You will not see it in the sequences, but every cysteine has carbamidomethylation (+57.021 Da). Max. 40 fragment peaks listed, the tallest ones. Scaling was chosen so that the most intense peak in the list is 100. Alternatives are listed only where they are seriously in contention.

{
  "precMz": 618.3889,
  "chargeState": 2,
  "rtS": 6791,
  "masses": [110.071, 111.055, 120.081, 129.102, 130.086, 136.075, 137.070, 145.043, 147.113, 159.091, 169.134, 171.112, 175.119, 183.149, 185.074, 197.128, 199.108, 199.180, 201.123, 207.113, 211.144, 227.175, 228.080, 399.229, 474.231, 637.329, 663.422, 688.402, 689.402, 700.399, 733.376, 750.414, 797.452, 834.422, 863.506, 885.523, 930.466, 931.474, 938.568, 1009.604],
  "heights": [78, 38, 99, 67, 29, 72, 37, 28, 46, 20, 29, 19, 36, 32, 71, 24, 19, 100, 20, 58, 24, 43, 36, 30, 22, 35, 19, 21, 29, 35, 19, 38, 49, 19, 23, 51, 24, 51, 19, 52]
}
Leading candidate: LLADVTHLLLK (confidence 99%)
Modifications: none | Calculated monoisotopic mass: 1234.7649 Da | Precursor mass error: -1.3 ppm | Intensity explained: 32% | Protein: Protein zyg-11 homolog B (Zyg11b, Q3UFS0) | Location: 403-413 | Protein's organism: Mus musculus | Measured neutral mass: 1234.763 Da
Fragment ions:
110.071: imm. H
129.102: y_1-H2O
130.086: y_1-NH3
147.113: y_1
199.180: a_2
227.175: b_2
750.414: b_7
863.506: b_8
938.568: y_8
1009.604: y_9

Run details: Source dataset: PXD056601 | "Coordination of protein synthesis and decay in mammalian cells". Species sampled: Mus musculus. The peptides result from digestion with trypsin. The mass spectrometer used was Orbitrap Exploris 480, with HCD as the fragmentation method.